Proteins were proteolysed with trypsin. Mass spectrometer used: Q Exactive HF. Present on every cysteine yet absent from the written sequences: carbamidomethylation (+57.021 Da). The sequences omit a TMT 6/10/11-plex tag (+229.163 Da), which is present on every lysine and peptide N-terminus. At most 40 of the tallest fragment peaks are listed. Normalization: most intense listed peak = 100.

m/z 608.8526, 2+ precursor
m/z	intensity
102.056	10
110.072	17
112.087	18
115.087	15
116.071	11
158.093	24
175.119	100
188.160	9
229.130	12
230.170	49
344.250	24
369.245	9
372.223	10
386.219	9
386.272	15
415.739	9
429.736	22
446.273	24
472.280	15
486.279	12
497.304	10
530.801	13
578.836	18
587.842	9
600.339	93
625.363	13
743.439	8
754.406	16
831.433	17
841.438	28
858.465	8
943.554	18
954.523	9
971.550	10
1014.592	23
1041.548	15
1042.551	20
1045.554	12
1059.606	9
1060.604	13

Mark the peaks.
102.056 = imm. E, 112.087 = imm. R-NH3, 158.093 = y1-NH3, 175.119 = y1, 229.130 = y2-NH3, 230.170 = whole tag, 386.219 = b4^2+, 386.272 = b1, 429.736 = b5^2+, 446.273 = y4, 486.279 = b6^2+, 497.304 = b2-NH3, 600.339 = precursor-NH3^2+, 625.363 = b3-NH3, 754.406 = b4-NH3, 831.433 = y7, 841.438 = b5-NH3, 858.465 = b5, 943.554 = a6, 954.523 = b6-NH3, 971.550 = b6

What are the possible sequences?
RQQESLAR
Match confidence: confident